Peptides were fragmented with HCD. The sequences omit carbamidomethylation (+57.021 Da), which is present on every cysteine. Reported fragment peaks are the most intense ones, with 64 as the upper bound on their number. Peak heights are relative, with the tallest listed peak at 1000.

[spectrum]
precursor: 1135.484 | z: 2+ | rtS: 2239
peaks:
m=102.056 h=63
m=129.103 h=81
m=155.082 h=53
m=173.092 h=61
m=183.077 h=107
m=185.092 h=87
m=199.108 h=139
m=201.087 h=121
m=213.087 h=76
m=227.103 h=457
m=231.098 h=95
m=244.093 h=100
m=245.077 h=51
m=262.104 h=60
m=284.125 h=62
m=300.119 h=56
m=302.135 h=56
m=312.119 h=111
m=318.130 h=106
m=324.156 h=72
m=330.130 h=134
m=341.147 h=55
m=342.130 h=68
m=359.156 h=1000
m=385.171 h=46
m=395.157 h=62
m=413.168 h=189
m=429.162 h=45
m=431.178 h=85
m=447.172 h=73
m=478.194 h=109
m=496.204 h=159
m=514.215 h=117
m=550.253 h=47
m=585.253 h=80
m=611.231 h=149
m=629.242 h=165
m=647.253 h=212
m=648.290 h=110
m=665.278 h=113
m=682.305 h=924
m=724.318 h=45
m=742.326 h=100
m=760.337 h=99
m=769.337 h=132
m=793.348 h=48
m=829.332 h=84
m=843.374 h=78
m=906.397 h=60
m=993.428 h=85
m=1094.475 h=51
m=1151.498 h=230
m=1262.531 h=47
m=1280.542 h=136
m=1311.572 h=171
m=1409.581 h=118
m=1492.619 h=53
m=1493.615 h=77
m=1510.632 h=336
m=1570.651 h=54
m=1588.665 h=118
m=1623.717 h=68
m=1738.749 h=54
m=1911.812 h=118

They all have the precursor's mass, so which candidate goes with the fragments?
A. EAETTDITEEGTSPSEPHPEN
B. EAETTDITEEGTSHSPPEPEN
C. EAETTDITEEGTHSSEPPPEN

The answer is EAETTDITEEGTSHSPPEPEN, option B. b and y ion matches: 17 for A, 21 for B and 19 for C.

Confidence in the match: 99%
Fragment ions: 102.06: a1; 173.09: a2; 183.08: b2-H2O; 185.09: internal SP; 199.11: internal PE-CO; 201.09: b2; 213.09: internal ET-H2O; 227.10: internal PE; 231.10: internal ET; 244.09: y2-H2O; 245.08: y2-NH3; 262.10: y2; 300.12: internal TTD-H2O; 302.14: a3; 312.12: b3-H2O; 318.13: internal TTD; 324.16: internal PPE; 330.13: b3; 341.15: y3-H2O; 342.13: y3-NH3; 359.16: y3; 413.17: b4-H2O; 431.18: b4; 447.17: internal ETTD; 514.22: b5-H2O; 550.25: internal PPEPE; 585.25: y5; 629.24: b6-H2O; 647.25: b6; 665.28: y6-NH3; 682.31: y6; 742.33: b7-H2O; 760.34: b7; 769.34: y7; 906.40: y8; 993.43: y9; 1094.48: y10; 1151.50: y11; 1262.53: y12-H2O; 1280.54: y12; 1409.58: y13; 1492.62: y14-H2O; 1493.62: y14-NH3; 1510.63: y14; 1570.65: b15-H2O; 1588.67: b15; 1623.72: y15; 1738.75: y16; 1911.81: b18